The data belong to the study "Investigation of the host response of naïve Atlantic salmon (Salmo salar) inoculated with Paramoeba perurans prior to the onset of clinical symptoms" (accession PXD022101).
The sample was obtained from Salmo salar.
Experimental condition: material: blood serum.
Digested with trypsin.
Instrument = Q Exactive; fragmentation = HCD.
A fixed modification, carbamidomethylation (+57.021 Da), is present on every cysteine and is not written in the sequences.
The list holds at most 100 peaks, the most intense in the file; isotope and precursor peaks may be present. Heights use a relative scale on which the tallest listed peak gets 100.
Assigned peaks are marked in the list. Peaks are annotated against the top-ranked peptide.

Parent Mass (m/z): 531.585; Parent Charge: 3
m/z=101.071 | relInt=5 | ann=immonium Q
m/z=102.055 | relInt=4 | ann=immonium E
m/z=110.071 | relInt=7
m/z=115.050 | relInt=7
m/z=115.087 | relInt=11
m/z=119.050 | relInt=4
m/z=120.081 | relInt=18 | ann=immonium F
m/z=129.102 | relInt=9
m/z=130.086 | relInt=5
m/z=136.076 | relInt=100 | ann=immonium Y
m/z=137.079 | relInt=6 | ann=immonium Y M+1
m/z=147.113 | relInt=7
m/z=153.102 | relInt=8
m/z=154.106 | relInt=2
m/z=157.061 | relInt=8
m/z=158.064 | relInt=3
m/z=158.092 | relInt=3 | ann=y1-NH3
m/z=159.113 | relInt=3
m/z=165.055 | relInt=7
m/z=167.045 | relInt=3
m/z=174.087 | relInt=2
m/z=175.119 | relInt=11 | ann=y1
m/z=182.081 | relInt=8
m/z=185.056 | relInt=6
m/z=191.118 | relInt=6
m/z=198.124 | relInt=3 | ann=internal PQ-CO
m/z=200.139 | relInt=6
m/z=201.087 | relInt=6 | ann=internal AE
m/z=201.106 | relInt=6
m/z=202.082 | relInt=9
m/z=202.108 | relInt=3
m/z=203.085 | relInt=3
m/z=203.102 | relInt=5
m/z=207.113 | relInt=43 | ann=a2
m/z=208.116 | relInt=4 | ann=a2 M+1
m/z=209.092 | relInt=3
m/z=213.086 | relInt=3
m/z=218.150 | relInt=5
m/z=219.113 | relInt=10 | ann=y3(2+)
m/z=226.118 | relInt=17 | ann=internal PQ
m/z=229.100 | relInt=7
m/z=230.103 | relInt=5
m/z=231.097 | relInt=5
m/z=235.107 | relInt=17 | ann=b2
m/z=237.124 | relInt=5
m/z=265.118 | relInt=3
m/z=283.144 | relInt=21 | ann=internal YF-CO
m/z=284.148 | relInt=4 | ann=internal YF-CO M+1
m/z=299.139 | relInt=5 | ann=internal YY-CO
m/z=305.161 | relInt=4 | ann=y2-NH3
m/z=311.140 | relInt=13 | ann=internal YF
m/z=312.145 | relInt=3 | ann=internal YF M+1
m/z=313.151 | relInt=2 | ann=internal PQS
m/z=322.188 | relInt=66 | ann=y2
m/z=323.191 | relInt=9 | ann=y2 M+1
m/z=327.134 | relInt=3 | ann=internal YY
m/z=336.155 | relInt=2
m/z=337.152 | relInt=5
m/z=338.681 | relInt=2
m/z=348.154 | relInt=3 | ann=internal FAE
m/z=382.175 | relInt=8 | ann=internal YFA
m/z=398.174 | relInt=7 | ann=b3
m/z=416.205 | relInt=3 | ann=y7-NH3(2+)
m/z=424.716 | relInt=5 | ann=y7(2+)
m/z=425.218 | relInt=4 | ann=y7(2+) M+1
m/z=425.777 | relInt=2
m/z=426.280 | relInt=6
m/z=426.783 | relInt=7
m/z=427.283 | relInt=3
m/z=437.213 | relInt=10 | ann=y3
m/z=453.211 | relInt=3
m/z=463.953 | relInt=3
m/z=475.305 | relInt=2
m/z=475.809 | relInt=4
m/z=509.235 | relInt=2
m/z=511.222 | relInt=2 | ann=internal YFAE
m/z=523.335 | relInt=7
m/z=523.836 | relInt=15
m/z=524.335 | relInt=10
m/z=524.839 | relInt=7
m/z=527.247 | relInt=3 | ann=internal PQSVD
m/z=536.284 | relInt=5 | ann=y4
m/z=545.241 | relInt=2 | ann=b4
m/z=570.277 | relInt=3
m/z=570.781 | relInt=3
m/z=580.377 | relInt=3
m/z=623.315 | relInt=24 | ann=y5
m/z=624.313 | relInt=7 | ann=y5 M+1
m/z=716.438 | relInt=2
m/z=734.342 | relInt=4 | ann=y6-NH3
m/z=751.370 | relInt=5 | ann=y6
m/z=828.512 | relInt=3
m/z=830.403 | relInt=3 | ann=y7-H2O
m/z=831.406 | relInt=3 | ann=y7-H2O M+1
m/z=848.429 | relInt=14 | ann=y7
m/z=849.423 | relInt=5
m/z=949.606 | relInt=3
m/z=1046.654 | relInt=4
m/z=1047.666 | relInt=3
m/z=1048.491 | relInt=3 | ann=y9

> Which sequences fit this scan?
{"AYYFAEPQSVDFR": "firm"}

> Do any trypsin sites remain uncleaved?
No.

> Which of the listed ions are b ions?
b2, b3 and b4.